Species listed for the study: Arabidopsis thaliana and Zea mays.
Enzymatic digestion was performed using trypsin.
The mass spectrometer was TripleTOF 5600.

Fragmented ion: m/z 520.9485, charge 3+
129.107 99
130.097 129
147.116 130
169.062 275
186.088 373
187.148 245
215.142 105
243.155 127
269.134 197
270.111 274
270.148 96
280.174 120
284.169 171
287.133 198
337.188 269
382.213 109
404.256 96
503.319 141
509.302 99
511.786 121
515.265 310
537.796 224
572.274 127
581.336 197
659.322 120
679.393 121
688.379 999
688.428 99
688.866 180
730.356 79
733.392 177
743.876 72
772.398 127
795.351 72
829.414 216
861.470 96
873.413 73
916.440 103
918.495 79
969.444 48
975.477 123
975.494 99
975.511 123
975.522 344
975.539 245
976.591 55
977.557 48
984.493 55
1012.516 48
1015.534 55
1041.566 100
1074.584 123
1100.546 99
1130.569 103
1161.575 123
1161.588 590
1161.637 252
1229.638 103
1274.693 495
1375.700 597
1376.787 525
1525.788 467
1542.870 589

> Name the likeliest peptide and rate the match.
- GQTISVGGKDDVSAVK (99%)

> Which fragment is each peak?
y1 = 147.116; y4 = 404.256; y5 = 503.319; y7 = 733.392; y8 = 861.470; y9 = 918.495; y10 = 975.511; y11 = 1074.584; y11²⁺ = 537.796; y12 = 1161.588; y13 = 1274.693; y14²⁺ = 688.379; b2 = 186.088; b3 = 287.133; y5-H2O²⁺ = 243.155; y15-NH3²⁺ = 743.876; b2-NH3 = 169.062; b3-NH3 = 270.111; b4-H2O = 382.213; precursor-NH3³⁺ = 515.265; int. TI-CO = 187.148; int. TI = 215.142

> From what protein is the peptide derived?
Ras-related protein RABA1f (RABA1F_0, A0A3L6DTR7, Zea mays), residues 194 to 209; the same sequence is also encoded elsewhere (other genes: 1).

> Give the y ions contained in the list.
y1, y4, y5, y7, y8, y9, y10, y11, y12, y13 and y14.

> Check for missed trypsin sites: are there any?
Missed cleavage count: 1; located after K9.

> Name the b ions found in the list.
b2 and b3.